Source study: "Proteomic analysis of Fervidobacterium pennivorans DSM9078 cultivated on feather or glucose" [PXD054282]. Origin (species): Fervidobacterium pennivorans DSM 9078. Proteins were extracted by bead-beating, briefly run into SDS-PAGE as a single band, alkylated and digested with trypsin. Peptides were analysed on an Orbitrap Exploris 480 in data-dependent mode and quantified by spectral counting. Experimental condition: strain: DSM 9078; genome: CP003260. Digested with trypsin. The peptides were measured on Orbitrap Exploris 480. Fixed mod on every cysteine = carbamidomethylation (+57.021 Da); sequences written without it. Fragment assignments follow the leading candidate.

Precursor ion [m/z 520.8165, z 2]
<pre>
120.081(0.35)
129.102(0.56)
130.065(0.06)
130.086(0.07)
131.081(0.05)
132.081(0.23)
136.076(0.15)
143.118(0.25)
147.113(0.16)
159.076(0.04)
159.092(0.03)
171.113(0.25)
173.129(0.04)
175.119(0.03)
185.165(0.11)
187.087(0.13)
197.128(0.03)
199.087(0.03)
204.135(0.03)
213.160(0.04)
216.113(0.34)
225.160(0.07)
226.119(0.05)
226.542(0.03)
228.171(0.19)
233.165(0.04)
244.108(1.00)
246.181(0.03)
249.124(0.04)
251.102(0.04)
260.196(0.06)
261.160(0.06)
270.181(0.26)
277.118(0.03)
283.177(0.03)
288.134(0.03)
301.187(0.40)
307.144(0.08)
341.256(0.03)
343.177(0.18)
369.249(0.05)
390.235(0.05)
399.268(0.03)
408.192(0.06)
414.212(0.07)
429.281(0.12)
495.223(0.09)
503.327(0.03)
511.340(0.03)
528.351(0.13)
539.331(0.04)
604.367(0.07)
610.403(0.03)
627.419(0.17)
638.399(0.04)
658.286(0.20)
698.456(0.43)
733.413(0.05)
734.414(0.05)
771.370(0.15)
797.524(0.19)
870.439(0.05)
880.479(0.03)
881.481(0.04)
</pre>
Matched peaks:
ion	m/z
y1 +K	147.113
y2 +G	204.135
y3 +P	301.187
y4 +K	429.281
y5 +V	528.351
y6 +V	627.419
y7 +A	698.456
y8 +V	797.524
y8²⁺	399.268
b2 +GW	244.108
b3 +V	343.177
b4 +A	414.212
y1-H2O	129.102
y1-NH3	130.086
y3-H2O	283.177
a2	216.113
int(VA-CO)	143.118
int(VA)	171.113
int(VK)	228.171
int(VAV)	270.181
int(VAVV)	369.249
imm. W	159.092
Suggested sequence: GWVAVVKPGK - confident
Error: +0.6 ppm
Bonds covered: 8 of 9
Protein: Large ribosomal subunit protein uL16 (rplP, H9UD90)
Position in protein: 92-101
Protein's organism: Fervidobacterium pennivorans